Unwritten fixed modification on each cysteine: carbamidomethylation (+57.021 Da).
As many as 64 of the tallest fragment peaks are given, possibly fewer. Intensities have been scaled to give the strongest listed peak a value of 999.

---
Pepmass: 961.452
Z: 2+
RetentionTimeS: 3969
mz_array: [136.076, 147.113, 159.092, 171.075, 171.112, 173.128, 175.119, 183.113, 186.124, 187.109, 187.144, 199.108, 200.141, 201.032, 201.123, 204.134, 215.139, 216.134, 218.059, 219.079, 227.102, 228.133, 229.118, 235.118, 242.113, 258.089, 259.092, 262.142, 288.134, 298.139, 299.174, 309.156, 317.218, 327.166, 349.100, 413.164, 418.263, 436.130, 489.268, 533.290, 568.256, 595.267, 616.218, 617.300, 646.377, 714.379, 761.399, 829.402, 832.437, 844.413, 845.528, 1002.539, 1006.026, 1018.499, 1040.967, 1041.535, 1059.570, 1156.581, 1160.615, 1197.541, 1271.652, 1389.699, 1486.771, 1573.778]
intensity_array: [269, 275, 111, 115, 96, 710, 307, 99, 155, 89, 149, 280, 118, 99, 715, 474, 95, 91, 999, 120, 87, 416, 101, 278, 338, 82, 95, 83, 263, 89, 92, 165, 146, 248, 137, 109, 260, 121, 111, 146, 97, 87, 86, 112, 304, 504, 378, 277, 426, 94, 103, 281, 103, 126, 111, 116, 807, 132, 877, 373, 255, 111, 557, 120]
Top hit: GCMSPTQTGGLADLDTLGK
Assignment confidence: 0.99
Calculated monoisotopic mass: 1920.8921 Da
Cleavages seen: 15 of 18
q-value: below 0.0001
From protein: ADP-ribosylation factor-binding protein GGA1 (DPMN_181574, A0A9D4DDT2)
Protein positions: 468-486
Neutral mass: 1920.889 Da
Residues whose order the peaks leave open: G1-C2, T6-Q7, G10-L11
Annotated peaks: 147.113 y1; 171.112 GL internal; 186.124 y2-H2O; 187.109 y2-NH3; 187.144 TL-CO internal; 199.108 PT internal; 201.123 DL-CO internal; 204.134 y2; 215.139 TL internal; 218.059 b2; 219.079 MS internal; 228.133 GGL internal; 229.118 DL internal; 309.156 PTQ-H2O internal; 317.218 y3; 327.166 PTQ internal; 349.100 b3; 418.263 y4; 436.130 b4; 533.290 y5; 616.218 b6-H2O; 646.377 y6; 761.399 y7; 832.437 y8; 844.413 y17-NH3++; 1002.539 y10; 1059.570 y11; 1160.615 y12; 1271.652 y13-NH3; 1389.699 y14; 1486.771 y15; 1573.778 y16

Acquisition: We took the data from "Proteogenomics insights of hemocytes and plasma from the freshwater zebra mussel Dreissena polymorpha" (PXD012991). The sample was prepared from Dreissena polymorpha. The protease used was trypsin. The instrument in this experiment was Q Exactive.